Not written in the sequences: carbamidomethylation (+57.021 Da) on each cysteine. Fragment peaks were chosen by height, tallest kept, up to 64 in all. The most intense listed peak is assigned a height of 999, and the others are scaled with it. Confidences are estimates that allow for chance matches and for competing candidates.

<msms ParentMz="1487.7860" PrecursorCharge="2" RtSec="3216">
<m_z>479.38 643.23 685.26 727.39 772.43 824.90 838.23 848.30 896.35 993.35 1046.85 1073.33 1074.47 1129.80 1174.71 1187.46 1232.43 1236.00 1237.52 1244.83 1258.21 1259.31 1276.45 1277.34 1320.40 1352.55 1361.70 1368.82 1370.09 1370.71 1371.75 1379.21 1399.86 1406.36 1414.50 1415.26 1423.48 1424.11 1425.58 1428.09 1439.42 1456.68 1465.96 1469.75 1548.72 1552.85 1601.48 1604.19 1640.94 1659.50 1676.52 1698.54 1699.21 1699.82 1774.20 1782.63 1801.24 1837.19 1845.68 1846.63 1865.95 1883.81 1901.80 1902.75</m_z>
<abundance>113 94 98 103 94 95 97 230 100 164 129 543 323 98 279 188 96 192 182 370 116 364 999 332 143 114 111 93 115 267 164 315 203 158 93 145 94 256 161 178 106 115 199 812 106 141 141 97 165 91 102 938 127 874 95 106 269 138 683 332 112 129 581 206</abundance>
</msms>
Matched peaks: b13 = 1276.45; y17 = 1698.54; y18 = 1845.68; b20 = 1901.80; y10 = 1073.33; y25(2+) = 1244.83; b13 isotope = 1277.34; y18 isotope = 1846.63; y10 isotope = 1074.47; b28(2+) = 1379.21; y11 = 1174.71; y13 = 1370.71; y8 = 848.30; b20 isotope = 1902.75; y13 isotope = 1371.75; y16 = 1601.48; b20-H2O = 1883.81; y13-H2O = 1352.55; b19-H2O = 1782.63; b10-H2O = 896.35; b7 = 685.26
Ranking: {"GTQSLPTASASKFPSSGPVTPQPTALTFAK": 0.90}
PTMs: none
Theoretical neutral mass: 2973.5448 Da
Precursor error: +4.3 ppm
Explained intensity: 49%
Cleavages seen: 10 of 29
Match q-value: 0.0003
Protein's organism: Homo sapiens
Measured neutral mass: 2973.557 Da
Order not shown by the fragments: G1-L5, P6-T7, A8-K12, S15-G17, P18-V19, P21-Q22, P23-F28, A29-K30

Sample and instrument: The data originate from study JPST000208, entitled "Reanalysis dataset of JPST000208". Origin (species): Homo sapiens. Recorded for this sample: material: cultured cells; health: colorectal cancer; mixed cell lines: SW480 (non-metastatic) and SW620 (metastatic). The peptides result from digestion with trypsin. The mass spectrometer used for acquisition was LTQ Orbitrap Velos. Fragment m/z values are accurate only to about 0.5.